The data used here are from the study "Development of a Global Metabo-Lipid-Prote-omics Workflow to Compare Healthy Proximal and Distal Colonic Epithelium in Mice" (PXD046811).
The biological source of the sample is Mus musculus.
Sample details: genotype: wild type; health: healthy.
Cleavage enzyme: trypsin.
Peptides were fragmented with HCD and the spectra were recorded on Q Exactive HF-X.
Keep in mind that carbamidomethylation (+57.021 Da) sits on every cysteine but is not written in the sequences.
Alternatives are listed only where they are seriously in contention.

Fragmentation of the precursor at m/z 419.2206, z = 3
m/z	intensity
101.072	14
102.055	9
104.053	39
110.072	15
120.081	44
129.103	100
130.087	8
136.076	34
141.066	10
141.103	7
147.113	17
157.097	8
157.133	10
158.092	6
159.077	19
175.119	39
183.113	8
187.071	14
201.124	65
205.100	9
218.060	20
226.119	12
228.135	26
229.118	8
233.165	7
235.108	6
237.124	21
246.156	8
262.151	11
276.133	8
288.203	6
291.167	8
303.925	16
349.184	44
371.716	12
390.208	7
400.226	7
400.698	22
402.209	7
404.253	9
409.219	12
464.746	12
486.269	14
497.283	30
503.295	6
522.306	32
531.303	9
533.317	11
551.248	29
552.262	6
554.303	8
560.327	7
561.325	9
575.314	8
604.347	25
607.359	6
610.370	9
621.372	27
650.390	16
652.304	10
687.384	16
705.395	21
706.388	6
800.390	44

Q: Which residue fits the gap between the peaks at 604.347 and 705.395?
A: The residue matching the gap of 101.048 is threonine (T), residue mass 101.048.

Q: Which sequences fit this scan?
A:
* KLFSGATMASSR (0.99)

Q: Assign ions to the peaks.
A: y1 175.119; y2 262.151; y3 349.184; y5^2+ 276.133; y6 652.304; b6 604.347; b7 705.395; y1-NH3 158.092; y4-H2O 402.209; b7-H2O 687.384; immonium M 104.053; immonium F 120.081

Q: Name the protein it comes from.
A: Mitochondrial dicarboxylate carrier (Slc25a10, Q9QZD8), residues 158 to 169.

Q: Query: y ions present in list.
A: y1, y2, y3, y5 and y6.

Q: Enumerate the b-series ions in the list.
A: b6 and b7.